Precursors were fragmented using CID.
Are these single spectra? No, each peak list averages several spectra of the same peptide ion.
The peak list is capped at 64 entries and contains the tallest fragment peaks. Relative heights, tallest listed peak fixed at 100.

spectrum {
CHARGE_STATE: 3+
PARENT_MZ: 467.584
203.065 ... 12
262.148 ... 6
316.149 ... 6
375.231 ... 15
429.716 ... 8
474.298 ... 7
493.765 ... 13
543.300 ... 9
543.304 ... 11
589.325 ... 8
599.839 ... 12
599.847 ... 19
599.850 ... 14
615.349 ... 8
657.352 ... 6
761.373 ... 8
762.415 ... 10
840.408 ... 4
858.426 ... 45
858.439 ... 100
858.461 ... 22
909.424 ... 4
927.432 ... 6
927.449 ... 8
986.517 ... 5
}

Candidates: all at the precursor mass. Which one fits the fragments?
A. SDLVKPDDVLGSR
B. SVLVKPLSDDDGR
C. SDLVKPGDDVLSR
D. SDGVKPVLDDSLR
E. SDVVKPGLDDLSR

SDLVKPGDDVLSR, choice C. A count of matched b and y ions gives 12 for A, 1 for B, 16 for C, 4 for D and 5 for E.

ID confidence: confident, 99%
Annotation: b2 (203.065), y2 (262.148), b3 (316.149), y3 (375.231), y8(2+) (429.716), y4 (474.298), y9(2+) (493.765), y10(2+) (543.300), b5 (543.304), y5 (589.325), y11(2+) (599.839), y12(2+) (657.352), y7 (761.373), y8-H2O (840.408), y8 (858.426), b9-H2O (909.424), b9 (927.449), y9 (986.517)